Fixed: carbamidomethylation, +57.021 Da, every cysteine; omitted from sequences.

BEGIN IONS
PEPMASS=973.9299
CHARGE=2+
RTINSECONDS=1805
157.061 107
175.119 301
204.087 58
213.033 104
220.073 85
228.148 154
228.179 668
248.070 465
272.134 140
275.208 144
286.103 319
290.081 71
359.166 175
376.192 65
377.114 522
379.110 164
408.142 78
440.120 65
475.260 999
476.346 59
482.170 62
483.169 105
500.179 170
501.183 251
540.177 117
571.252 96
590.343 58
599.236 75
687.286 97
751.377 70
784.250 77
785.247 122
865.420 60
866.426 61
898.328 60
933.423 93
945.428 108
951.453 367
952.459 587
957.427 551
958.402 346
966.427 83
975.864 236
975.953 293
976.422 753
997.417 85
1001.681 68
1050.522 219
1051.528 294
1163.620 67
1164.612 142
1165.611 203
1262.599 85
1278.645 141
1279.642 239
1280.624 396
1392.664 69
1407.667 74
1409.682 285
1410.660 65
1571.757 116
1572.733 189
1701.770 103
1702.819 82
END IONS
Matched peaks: 275.208 y2 | 590.343 y5 | 951.453 y8 | 1050.522 y9 | 1163.620 y10 | 1278.645 y11 | 1407.667 y12 | 248.070 b2 | 377.114 b3 | 540.177 b4 | 784.250 b6 | 220.073 a2
Candidate peptides:
1. SCEYEDLVSNCDSLKK (high)
Formula: C79H127N21O32S2
Theoretical neutral mass: 1945.8397 Da
Precursor error: +2.8 ppm
Intensity explained: 19%
Cleavages seen: 9 of 15
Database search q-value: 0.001
Protein match: Cysteine-rich secretory protein 3 (CRISP3, O19010)
Protein positions: 206-221
Precursor neutral mass: 1945.845 Da
Cleavage: one end was not made by the enzyme
Stretches of unproven order: S1-C2, S9-C11, D12-L14

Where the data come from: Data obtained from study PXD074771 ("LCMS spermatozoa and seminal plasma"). Organism of origin: Equus caballus. Sample details: material: spermatozoa (semen pellet). The protease here was trypsin. Run on Q Exactive HF, fragmented with HCD.